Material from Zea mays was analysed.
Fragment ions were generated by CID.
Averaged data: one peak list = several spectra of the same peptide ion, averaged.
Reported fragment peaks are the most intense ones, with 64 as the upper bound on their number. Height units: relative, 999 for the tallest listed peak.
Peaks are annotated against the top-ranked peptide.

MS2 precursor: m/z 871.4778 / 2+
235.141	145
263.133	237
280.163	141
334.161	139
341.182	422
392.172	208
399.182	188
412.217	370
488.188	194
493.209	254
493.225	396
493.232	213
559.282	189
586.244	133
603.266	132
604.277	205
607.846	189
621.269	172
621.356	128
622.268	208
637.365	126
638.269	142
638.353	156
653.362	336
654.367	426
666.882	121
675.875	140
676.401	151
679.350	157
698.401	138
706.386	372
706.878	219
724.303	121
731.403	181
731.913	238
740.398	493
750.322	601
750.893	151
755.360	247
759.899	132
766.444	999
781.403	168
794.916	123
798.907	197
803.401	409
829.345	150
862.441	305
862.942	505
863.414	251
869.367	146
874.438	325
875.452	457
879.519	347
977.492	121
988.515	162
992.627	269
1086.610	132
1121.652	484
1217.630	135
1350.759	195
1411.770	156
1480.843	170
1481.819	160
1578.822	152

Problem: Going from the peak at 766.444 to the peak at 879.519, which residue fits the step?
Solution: gap=113.075; residue=leucine or isoleucine (L/I); residue mass=113.084

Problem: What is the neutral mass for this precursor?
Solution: 1740.941 Da. Working: subtract the proton mass 1.00728 from the m/z, then multiply by 2.

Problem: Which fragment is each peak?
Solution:
766.444 → y7
750.322 → b6
862.942 → parent-NH3^2
740.398 → y13^2
1121.652 → y10
341.182 → y3
412.217 → y4
879.519 → y8
653.362 → y6
862.441 → parent-H2O^2
992.627 → y9
863.414 → b7
731.913 → y13-NH3^2
263.133 → b2
493.232 → b4
392.172 → b3
604.277 → b5-NH3
1350.759 → y12
488.188 → int(ETQQ(deam))
731.403 → y13-H2O^2
621.269 → b5
781.403 → y14-NH3^2
1578.822 → b14-NH3
235.141 → a2
675.875 → y12^2
1217.630 → b10
603.266 → b5-H2O
666.882 → y12-H2O^2

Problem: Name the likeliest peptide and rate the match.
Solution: YVETQQ(deam)LLLQIAGHK
Est. probability: 0.98

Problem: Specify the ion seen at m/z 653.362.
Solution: The peak at m/z 653.362 comes from y6, that is, the last 6 residues (QIAGHK), charge 1+.

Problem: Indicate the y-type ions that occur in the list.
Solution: y3, y4, y6, y7, y8, y9, y10, y12 and y13.

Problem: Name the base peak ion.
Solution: m/z 766.444 is due to y7, that is, the last 7 residues (LQIAGHK), charge 1+.

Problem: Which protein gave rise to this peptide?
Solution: Phosphoenolpyruvate carboxylase 1 (PEP1, P04711), residues 864 to 878.